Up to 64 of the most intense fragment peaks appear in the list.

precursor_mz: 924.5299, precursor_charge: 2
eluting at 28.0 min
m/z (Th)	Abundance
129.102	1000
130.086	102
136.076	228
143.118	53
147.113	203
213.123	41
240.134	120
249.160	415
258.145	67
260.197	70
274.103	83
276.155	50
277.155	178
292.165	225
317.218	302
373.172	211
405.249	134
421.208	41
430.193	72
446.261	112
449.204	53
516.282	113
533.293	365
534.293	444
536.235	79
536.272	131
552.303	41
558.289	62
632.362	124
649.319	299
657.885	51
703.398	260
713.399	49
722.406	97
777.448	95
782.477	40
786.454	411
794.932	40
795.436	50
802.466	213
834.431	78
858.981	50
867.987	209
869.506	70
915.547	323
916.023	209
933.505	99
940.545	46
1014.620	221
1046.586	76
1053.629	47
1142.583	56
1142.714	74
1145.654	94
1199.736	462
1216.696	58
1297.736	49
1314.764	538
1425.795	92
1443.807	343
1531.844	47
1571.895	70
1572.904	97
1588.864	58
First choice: IYKEN[Deamidated]GKVIVAVSEGIK - 0.99
Mods: deamidation on N5
Chemical formula: C84H142N20O26
Mass error: +2.6 ppm
Share of listed intensity explained: 91%
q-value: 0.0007
Source protein: Pyrophosphate--fructose 6-phosphate 1-phosphotransferase (pfp, A3DCA6)
Location: 232-248
Organism: Acetivibrio thermocellus
Labelled peaks:
ion	m/z
y1-H2O	129.102
y1-NH3	130.086
imm(Y)	136.076
y1	147.113
internal KE-H2O	240.134
a2	249.160
internal KE	258.145
y2	260.197
internal SEG	274.103
b2	277.155
internal YK	292.165
y3	317.218
internal KEN[Deamidated]	373.172
b3	405.249
internal YKE	421.208
internal KEN[Deamidated]G	430.193
y4	446.261
b4-H2O	516.282
y5	533.293
b4	534.293
internal YKEN[Deamidated]	536.235
y6	632.362
b5	649.319
y13++	657.885
y7	703.398
y14-H2O++	713.399
y14++	722.406
y15-H2O++	777.448
y15++	786.454
b15++	794.932
b15++ isotope	795.436
y8	802.466
b7	834.431
y16-H2O++	858.981
y16++	867.987
y9	915.547
b8	933.505
y10	1014.620
b9	1046.586
y11	1142.714
b10	1145.654
y12	1199.736
b11	1216.696
y13	1314.764
y14-H2O	1425.795
y14	1443.807
b14	1531.844
y15	1571.895
y15 isotope	1572.904
b15	1588.864

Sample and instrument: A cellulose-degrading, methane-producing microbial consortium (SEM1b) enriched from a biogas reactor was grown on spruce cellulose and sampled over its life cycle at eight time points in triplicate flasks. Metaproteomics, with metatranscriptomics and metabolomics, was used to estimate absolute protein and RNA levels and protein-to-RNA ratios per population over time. Conditions of this sample: organism: SEM1b microbial consortium (Ruminiclostridium thermocellum, Coprothermobacter proteolyticus, Methanothermobacter thermautotrophicus and others); material: cells from culture; medium: spruce cellulose medium; time: 23 h. The protease used was trypsin. Recorded with HCD fragmentation (instrument: Q Exactive).